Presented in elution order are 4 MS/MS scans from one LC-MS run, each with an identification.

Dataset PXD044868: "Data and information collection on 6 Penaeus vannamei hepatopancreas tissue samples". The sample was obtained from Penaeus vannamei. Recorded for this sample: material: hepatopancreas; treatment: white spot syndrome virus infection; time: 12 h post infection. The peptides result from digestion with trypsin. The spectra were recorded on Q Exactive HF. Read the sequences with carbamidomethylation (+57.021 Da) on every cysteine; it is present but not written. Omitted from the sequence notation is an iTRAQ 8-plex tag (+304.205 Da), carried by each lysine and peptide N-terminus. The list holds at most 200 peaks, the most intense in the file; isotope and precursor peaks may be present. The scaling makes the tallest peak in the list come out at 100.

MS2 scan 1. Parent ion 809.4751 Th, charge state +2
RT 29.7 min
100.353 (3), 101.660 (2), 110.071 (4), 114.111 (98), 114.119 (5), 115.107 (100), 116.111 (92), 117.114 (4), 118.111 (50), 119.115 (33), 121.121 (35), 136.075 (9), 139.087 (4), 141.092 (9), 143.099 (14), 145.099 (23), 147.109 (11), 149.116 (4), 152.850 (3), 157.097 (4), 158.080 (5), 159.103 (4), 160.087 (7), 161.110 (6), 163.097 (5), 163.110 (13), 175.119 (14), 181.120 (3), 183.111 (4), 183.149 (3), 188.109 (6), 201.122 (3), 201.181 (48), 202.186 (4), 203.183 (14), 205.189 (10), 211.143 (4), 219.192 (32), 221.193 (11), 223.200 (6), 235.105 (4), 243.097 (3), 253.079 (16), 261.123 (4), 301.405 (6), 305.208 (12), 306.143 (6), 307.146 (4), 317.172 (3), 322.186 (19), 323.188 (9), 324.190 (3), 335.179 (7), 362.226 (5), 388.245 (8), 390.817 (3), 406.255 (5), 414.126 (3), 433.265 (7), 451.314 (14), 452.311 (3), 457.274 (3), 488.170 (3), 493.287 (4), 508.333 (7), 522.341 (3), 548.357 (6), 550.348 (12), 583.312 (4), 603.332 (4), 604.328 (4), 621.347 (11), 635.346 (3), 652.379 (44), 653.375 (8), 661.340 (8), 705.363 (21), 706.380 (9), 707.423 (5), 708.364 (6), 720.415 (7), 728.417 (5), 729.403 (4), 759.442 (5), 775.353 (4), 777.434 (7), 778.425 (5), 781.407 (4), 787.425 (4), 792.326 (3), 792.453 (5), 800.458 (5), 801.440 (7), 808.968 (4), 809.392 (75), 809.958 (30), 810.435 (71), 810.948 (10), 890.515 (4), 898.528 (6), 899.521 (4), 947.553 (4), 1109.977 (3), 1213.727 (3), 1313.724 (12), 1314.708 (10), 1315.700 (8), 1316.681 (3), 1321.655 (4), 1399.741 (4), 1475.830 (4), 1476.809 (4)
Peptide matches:
1. TSQVGLGYGK (0.90)
From protein: Dolichyl-phosphate beta-glucosyltransferase (C7M84_014811, A0A423SSD4)
Observed mass: 1616.936 Da
Order not fixed by the main ion series: none
Ions assigned: reporter (114.111) | reporter (114.119) | reporter (115.107) | reporter (116.111) | reporter (117.114) | reporter (118.111) | reporter (119.115) | reporter (121.121) | imm. Y (136.075) | cleaved tag (305.208) | b1 (406.255) | y1 (451.314) | b2 (493.287) | y2 (508.333) | b3-H2O (603.332) | b3-NH3 (604.328) | b3 (621.347) | b4 (720.415) | y4 (728.417) | b5 (777.434) | precursor-H2O^2 (800.458) | b6 (890.515) | y6 (898.528) | b7 (947.553)

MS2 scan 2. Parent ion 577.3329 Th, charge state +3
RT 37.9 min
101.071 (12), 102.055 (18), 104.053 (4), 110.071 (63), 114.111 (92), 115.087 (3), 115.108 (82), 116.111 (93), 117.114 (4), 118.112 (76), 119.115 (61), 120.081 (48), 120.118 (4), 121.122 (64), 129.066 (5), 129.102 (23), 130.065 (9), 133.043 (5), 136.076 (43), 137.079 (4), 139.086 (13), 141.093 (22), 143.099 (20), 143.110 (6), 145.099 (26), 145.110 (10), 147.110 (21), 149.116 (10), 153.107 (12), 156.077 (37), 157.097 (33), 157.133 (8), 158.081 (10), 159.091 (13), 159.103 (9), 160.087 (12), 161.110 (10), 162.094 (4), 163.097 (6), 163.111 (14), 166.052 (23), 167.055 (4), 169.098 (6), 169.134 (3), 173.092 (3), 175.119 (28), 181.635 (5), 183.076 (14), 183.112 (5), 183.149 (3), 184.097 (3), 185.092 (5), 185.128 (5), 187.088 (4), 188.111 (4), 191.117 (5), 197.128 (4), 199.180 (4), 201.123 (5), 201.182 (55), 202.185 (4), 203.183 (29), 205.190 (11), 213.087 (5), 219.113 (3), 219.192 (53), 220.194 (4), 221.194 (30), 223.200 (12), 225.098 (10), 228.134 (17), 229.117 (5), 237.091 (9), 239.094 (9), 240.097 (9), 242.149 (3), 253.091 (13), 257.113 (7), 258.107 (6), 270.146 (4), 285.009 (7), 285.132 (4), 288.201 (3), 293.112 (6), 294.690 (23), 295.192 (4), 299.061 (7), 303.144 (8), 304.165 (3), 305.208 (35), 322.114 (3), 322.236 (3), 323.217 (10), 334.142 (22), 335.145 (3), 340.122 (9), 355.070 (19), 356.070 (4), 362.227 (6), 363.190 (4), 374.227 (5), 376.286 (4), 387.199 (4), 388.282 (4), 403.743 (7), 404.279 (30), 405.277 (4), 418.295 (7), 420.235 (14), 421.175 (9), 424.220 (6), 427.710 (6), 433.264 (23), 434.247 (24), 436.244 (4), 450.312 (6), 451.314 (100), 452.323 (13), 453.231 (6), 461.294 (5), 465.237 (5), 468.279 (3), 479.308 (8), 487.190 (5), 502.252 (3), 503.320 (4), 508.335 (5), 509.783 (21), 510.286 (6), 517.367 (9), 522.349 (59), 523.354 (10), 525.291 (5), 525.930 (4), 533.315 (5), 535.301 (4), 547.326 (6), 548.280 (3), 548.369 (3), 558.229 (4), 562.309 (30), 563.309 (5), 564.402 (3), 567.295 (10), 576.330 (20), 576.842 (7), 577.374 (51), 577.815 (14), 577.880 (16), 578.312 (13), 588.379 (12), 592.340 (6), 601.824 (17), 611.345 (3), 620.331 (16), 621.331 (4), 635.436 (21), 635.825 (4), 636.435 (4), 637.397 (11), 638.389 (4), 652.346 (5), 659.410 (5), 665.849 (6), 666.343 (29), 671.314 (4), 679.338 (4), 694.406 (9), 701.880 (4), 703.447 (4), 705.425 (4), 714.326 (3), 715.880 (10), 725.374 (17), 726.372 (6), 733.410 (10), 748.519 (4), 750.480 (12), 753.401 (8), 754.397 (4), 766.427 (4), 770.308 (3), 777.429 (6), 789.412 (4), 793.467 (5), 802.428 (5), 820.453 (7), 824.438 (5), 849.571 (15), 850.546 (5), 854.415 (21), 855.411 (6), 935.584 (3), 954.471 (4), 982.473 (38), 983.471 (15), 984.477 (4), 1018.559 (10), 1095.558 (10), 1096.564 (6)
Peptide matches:
1. QEYEQLIAK (0.99)
From protein: Keratin, type I cytoskeletal 9 (KRT9, P35527)
Observed mass: 1728.977 Da
Order not fixed by the main ion series: none
Ions assigned: imm. Q (101.071) | imm. E (102.055) | reporter (114.111) | reporter (115.108) | reporter (116.111) | reporter (117.114) | reporter (118.112) | reporter (119.115) | reporter (120.118) | reporter (121.122) | imm. Y (136.076) | imm. Y 13C (137.079) | cleaved tag (305.208) | a1 (405.277) | b1 (433.264) | y1 (451.314) | y6^2 (503.320) | y2 (522.349) | y2 13C (523.354) | b2 (562.309) | b2 13C (563.309) | y3 (635.436) | y3 13C (636.435) | b3 (725.374) | b3 13C (726.372) | y4 (748.519) | b4 (854.415) | b4 13C (855.411) | a5 (954.471) | b5 (982.473) | b5 13C (983.471) | b5 13C2 (984.477) | b6 (1095.558) | b6 13C (1096.564)

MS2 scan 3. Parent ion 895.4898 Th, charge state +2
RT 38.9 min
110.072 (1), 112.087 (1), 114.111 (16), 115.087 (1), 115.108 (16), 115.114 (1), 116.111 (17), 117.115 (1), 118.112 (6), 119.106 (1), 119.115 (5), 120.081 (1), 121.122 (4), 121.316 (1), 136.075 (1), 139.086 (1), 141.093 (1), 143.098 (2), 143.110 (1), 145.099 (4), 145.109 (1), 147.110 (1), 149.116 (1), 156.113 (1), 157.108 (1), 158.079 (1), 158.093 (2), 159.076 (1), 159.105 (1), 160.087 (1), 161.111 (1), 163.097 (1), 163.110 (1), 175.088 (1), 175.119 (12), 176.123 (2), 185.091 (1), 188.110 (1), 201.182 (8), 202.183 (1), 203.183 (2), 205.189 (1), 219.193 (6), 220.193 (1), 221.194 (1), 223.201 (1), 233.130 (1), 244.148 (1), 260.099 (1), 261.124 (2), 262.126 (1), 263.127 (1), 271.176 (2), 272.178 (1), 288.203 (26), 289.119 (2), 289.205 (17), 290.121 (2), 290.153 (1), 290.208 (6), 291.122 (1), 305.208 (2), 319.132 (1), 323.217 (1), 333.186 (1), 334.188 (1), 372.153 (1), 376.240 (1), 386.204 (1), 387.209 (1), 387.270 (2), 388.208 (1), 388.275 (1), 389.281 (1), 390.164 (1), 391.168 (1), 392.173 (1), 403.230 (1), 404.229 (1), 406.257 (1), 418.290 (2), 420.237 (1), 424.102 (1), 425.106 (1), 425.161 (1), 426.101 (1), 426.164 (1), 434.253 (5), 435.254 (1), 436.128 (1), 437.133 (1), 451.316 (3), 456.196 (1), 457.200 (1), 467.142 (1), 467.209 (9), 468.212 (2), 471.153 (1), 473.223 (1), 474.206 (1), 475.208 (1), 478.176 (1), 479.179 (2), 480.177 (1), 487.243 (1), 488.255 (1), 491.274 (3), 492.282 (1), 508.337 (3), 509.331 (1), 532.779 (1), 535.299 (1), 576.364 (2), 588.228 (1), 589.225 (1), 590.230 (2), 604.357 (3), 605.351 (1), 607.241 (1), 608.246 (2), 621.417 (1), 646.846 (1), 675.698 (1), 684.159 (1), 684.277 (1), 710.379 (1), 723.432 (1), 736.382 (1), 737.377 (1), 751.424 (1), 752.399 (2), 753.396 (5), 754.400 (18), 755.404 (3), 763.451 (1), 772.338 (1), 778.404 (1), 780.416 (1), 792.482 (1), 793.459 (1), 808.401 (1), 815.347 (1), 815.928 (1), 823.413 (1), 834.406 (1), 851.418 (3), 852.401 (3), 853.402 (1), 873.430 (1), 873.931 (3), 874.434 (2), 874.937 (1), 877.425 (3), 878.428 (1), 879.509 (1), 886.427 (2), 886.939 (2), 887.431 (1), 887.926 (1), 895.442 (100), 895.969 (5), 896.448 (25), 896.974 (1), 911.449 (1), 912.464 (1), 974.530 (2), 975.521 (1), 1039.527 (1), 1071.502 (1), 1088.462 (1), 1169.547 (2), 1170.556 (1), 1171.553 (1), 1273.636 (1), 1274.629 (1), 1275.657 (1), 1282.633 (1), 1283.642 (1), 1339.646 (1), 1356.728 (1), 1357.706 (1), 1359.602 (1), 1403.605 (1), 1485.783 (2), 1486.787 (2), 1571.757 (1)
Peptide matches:
1. EGLFCSGNIGK (0.90)
From protein: Phosphotransferase (B1N691)
Observed mass: 1788.965 Da
Order not fixed by the main ion series: G7-N8
Ions assigned: reporter (114.111) | reporter (115.108) | reporter (115.114) | reporter (116.111) | reporter (117.115) | reporter (118.112) | reporter (119.106) | reporter (119.115) | reporter (121.122) | cleaved tag (305.208) | a1 (406.257) | b1 (434.253) | b1 13C (435.254) | y1 (451.316) | b2 (491.274) | b2 13C (492.282) | y2 (508.337) | a3 (576.364) | b3 (604.357) | y3 (621.417) | a4 (723.432) | b4 (751.424) | y5 (792.482) | y6 (879.509) | b5 (911.449) | y7 (1039.527) | b8 (1169.547) | b8 13C (1170.556) | b8 13C2 (1171.553) | b9 (1282.633) | b9 13C (1283.642) | b10 (1339.646) | y10 (1356.728)

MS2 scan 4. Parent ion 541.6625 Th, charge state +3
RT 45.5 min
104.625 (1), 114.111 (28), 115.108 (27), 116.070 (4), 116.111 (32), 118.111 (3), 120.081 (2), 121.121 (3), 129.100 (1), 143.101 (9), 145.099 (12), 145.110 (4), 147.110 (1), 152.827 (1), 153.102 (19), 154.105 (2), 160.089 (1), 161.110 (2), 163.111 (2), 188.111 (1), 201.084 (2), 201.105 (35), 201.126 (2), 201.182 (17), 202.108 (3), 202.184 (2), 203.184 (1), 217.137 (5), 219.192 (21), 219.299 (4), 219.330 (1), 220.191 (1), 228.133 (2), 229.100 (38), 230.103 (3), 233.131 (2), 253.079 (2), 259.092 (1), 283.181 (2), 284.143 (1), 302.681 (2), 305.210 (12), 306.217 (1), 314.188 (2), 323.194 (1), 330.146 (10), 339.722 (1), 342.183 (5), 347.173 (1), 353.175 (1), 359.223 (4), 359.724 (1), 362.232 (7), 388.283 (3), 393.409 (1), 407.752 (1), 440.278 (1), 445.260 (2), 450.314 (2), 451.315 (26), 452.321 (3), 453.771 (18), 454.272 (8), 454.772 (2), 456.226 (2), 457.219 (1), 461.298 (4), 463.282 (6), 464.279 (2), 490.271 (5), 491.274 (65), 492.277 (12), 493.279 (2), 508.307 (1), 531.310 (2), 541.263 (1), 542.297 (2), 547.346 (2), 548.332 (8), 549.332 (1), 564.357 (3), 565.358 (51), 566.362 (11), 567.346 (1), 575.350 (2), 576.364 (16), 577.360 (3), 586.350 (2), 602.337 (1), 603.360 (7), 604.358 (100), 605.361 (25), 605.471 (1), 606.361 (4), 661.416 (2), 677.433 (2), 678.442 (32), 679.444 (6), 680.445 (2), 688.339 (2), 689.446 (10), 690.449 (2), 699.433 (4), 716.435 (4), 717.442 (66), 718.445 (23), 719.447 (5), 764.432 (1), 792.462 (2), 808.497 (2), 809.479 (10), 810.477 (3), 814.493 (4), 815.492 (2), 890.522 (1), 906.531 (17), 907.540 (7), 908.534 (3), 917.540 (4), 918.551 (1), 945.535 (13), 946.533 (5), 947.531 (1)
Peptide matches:
1. GELLPMINK (0.99)
From protein: thioredoxin-disulfide reductase (NADPH) (C7M84_005499, A0A3R7N326)
Observed mass: 1621.966 Da
Order not fixed by the main ion series: none
Ions assigned: reporter (114.111) | reporter (115.108) | reporter (116.111) | reporter (118.111) | reporter (121.121) | int. PM-CO (201.105) | int. PM-CO 13C (202.108) | int. IN (228.133) | int. PM (229.100) | int. PM 13C (230.103) | y2^2 (283.181) | cleaved tag (305.210) | cleaved tag 13C (306.217) | y3^2 (339.722) | int. LPM (342.183) | b1 (362.232) | y5-NH3^2 (445.260) | y1 (451.315) | y1 13C (452.321) | y5^2 (453.771) | y5^2 13C (454.272) | y5^2 13C2 (454.772) | int. PMIN (456.226) | a2 (463.282) | b2 (491.274) | b2 13C (492.277) | b2 13C2 (493.279) | y2-H2O (547.346) | y2-NH3 (548.332) | y2-NH3 13C (549.332) | y2 (565.358) | y2 13C (566.362) | a3 (576.364) | b3-H2O (586.350) | b3 (604.358) | b3 13C (605.361) | b3 13C2 (606.361) | y3-NH3 (661.416) | y3 (678.442) | y3 13C (679.444) | y3 13C2 (680.445) | a4 (689.446) | a4 13C (690.449) | b4-H2O (699.433) | b4 (717.442) | b4 13C (718.445) | b4 13C2 (719.447) | y4-NH3 (792.462) | y4 (809.479) | y4 13C (810.477) | b5 (814.493) | b5 13C (815.492) | y5 (906.531) | y5 13C (907.540) | a6 (917.540) | a6 13C (918.551) | b6 (945.535) | b6 13C (946.533) | b6 13C2 (947.531)